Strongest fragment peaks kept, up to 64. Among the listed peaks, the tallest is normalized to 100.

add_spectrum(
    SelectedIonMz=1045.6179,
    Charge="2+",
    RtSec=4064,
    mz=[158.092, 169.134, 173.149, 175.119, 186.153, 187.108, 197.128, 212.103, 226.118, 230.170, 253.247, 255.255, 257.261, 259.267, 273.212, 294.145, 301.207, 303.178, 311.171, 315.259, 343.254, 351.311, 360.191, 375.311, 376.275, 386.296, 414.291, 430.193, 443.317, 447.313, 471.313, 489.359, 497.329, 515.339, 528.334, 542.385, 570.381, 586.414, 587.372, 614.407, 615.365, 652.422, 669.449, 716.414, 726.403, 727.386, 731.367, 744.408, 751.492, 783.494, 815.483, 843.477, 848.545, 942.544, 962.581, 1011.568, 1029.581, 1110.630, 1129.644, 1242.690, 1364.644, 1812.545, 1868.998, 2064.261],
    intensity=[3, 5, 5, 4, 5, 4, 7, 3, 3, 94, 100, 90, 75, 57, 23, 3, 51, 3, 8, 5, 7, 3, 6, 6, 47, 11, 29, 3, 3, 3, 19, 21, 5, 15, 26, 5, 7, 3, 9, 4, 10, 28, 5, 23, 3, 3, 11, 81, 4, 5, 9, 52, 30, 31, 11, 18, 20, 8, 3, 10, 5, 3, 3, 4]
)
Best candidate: (+229.16)-ALNSEVVSVNPVYLK(+229.16), probability 0.99
PTMs: a TMT 6/10/11-plex tag on the N-terminus and a TMT 6/10/11-plex tag on K15; Explained intensity: 59%; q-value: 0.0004; From protein: N-acyl-aliphatic-L-amino acid amidohydrolase (KIW84_022447, A0A9D4YEF2); Protein's organism: Pisum sativum; Order not fixed by the main ion series: none
Peak assignments: 169.134 is int. PV-CO, 187.108 is int. VS, 197.128 is int. PV, 212.103 is int. NP, 230.170 is whole tag, 273.212 is a1, 301.207 is b1, 311.171 is int. VNP, 360.191 is int. PVY, 376.275 is y1, 386.296 is a2, 414.291 is b2, 430.193 is int. NSEV, 489.359 is y2, 528.334 is b3, 587.372 is a4, 615.365 is b4, 652.422 is y3, 716.414 is a5, 726.403 is b5-H2O, 727.386 is b5-NH3, 744.408 is b5, 751.492 is y4, 815.483 is a6, 843.477 is b6, 848.545 is y5, 942.544 is b7, 962.581 is y6, 1011.568 is b8-H2O, 1029.581 is b8, 1110.630 is b9-H2O, 1242.690 is b10

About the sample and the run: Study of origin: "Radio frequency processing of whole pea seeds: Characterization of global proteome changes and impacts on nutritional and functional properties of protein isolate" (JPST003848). Species: Lathyrus oleraceus subsp. oleraceus. Experimental condition: material: seed protein isolate. The digesting enzyme was trypsin. The instrument in this experiment was Q Exactive.